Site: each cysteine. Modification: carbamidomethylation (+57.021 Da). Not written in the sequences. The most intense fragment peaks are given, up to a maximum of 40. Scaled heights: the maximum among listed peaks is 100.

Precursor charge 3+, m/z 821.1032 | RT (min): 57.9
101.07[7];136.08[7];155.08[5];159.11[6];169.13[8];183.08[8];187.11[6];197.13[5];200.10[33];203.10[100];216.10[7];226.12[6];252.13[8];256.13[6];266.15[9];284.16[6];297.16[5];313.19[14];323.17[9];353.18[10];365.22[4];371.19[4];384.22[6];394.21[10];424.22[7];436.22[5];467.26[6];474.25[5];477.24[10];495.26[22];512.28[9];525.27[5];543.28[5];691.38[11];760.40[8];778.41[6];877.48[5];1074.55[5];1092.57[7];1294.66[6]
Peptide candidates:
* AQLAGAPTATTALPPGAATPVSVSQPS 60%
Precursor neutral mass: 2460.288 Da
Annotated peaks: 101.07: imm Q | 155.08: int PG | 159.11: int VS-CO | 169.13: int PV-CO | 183.08: b2-NH3+ | 187.11: int VS | 197.13: int PV | 200.10: b2+ | 203.10: y2+ | 216.10: int SQ | 226.12: int QP | 252.13: int PPG | 266.15: int PVS-H2O | 284.16: int PVS | 297.16: int AGAP | 313.19: b3+ | 323.17: int PPGA | 365.22: int LPPG | 371.19: int PTAT | 384.22: b4+ | 394.21: int PPGAA | 424.22: b5-NH3+ | 495.26: b6-NH3+ | 512.28: b6+ | 543.28: int PTATTA | 1294.66: y14+

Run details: Organism(s): Synechococcus elongatus PCC 7942 = FACHB-805. Sample details: strain: PCC 7942; material: isolated thylakoid membranes; genotype: wild type; medium: BG11; treatment: growth light (40 µmol photons m-2 s-1); time: 14 days. The enzyme used for digestion was trypsin. Acquisition instrument: Q Exactive.